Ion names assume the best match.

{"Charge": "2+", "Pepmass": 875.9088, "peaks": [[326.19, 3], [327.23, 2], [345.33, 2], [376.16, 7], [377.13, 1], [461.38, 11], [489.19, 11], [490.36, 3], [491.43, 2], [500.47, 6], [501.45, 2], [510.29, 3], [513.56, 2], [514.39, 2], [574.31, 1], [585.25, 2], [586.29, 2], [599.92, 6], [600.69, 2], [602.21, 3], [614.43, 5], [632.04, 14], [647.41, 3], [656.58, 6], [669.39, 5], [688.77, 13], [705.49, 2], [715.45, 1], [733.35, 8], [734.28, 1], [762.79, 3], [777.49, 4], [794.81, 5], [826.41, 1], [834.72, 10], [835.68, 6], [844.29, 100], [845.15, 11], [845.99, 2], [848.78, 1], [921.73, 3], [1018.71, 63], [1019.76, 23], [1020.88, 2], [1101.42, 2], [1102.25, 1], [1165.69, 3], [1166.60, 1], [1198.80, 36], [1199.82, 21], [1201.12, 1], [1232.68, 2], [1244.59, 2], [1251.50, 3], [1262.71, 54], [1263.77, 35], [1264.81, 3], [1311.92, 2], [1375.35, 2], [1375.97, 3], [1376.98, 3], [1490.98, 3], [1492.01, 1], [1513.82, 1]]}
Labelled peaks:
* 500.47 = y4
* 614.43 = y5
* 777.49 = y6
* 834.72 = y7
* 921.73 = y8
* 1018.71 = y9
* 1165.69 = y10
* 1262.71 = y11
* 632.04 = y11^2+
* 1375.97 = y12
* 688.77 = y12^2+
* 1490.98 = y13
* 794.81 = y14^2+
* 376.16 = b3
* 489.19 = b4
* 733.35 = b6
* 1251.50 = b11
* 705.49 = a6
* 461.38 = a4 or y8^2+
* 377.13 = b3 iso1
* 490.36 = b4 iso1
* 501.45 = y4 iso1
* 734.28 = b6 iso1
* 835.68 = y7 iso1
* 1019.76 = y9 iso1
* 1166.60 = y10 iso1
* 1263.77 = y11 iso1
* 1376.98 = y12 iso1
* 1492.01 = y13 iso1
ID: YPDLPM(ox)PSGYNPVER
P(correct): 0.99
Runners-up: none in contention
Modifications: oxidation on M6; Error: -0.1 ppm; Share of listed intensity explained: 56%; Bond coverage: 11 of 14; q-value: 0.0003; From protein: Methyl-accepting chemotaxis protein McpA (mcpA, P39214); Location: 123-137; Organism: Bacillus subtilis; Observed mass: 1749.803 Da; Residues the ladder does not order: P12-R15

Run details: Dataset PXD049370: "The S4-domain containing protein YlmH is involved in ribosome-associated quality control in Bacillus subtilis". The specimen is from Bacillus subtilis subsp. subtilis str. 168. The study looks for new ribosome rescue factors in Bacillus subtilis and identifies YlmH as a ribosome-associated quality control factor. Proteomics of anti-FLAG pull-downs (YlmH-FLAG, other tagged proteins and an untagged control) confirmed that YlmH co-purifies with 50S ribosomal subunit proteins. Conditions of this sample: strain: 168; material: cells; medium: LB; extract: anti-FLAG affinity pull-down, in-gel tryptic digest. Proteins were digested with trypsin. Spectrometer: Q Exactive Plus. Fragment m/z values are accurate only to about 0.5.